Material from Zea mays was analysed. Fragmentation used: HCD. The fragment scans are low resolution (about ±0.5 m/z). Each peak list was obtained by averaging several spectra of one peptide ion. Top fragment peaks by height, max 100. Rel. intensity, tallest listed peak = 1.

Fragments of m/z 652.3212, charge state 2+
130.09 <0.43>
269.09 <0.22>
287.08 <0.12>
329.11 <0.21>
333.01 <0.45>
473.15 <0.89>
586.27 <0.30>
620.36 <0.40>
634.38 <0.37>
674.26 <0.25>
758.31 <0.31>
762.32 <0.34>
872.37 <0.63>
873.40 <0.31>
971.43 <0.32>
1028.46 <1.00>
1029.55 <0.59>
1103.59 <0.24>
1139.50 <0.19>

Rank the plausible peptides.
  M(ox)QGVNTALYYK (firm)

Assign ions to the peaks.
y(5) 2+ 329.11; b(3) 333.01; y(3) 473.15; y(4) 586.27; y(6) 758.31; y(7) 872.37; y(7) iso1 873.40; y(8) 971.43; y(9) 1028.46; y(9) iso1 1029.55; y(10)-NH3 or b(10)-H2O 1139.50

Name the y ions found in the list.
y3, y4, y5, y6, y7, y8 and y9.

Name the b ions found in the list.
b3.